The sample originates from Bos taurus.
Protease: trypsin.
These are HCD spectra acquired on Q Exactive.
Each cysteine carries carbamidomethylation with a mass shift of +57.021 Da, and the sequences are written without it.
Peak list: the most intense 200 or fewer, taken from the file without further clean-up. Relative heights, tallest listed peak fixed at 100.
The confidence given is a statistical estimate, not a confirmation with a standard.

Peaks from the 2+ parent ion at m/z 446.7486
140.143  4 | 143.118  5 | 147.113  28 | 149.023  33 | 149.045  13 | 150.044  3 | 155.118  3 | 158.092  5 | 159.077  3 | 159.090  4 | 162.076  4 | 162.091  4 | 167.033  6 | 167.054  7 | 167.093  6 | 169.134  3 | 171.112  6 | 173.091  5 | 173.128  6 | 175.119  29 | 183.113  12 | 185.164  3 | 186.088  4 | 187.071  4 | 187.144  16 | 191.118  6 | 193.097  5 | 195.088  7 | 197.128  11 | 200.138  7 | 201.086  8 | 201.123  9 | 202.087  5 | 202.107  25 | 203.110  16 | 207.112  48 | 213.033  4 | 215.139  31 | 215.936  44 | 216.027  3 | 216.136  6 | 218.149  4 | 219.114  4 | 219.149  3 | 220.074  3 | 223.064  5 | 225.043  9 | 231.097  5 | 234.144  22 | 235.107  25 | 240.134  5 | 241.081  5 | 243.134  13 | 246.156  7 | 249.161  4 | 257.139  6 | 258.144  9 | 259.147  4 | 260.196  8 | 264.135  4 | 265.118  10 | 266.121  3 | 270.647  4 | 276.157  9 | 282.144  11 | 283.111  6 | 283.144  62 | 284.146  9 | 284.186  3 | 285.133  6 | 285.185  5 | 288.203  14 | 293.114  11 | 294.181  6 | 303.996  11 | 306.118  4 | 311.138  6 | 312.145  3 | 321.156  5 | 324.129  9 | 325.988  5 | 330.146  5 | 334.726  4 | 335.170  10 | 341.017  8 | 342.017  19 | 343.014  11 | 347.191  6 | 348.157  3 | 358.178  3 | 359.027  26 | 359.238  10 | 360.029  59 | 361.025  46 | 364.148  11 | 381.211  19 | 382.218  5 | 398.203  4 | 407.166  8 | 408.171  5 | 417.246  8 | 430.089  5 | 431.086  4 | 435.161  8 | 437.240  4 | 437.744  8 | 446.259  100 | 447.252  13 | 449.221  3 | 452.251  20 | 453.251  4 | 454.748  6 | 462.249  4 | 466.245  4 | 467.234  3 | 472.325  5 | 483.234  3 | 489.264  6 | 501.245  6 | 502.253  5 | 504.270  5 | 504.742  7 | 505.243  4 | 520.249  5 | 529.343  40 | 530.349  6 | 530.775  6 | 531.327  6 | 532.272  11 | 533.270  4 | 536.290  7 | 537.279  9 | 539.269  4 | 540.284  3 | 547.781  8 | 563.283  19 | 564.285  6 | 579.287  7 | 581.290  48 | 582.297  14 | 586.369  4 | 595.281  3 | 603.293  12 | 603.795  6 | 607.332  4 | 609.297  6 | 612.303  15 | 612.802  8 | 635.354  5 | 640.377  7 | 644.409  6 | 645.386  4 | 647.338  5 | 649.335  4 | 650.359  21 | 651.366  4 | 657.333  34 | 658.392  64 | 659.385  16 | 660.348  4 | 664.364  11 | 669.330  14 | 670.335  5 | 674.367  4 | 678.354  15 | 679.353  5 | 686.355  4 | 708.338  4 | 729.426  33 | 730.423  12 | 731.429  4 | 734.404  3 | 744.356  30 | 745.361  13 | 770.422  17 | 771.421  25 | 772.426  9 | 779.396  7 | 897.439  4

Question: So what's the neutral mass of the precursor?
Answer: It comes to 891.483 Da, via (m/z − 1.00728) × 2.

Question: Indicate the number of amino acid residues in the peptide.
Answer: Length: 8 residues.

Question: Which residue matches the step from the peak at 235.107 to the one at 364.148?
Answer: A residue mass of 129.043, that of glutamate (E), matches the observed gap of 129.041.

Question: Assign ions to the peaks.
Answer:
- y1, 175.119
- y2, 246.156
- y3, 359.238
- y4, 472.325
- y5, 529.343
- y6, 658.392
- y7, 729.426
- b2, 235.107
- b3, 364.148
- b6, 647.338
- y1-NH3, 158.092
- y6-H2O, 640.377
- a2, 207.112
- precursor-H2O++, 437.744
- y5 13C, 530.349
- y7 13C, 730.423
- y7 13C2, 731.429

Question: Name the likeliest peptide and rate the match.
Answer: YAEGLLAR (confident, 99%)
Likely also present: FYEAFSK/2 at m/z 446.22, with y1 147.113, y2 234.144, b2 311.138, y3 381.211, y4 452.251, y5 581.290, y6 744.356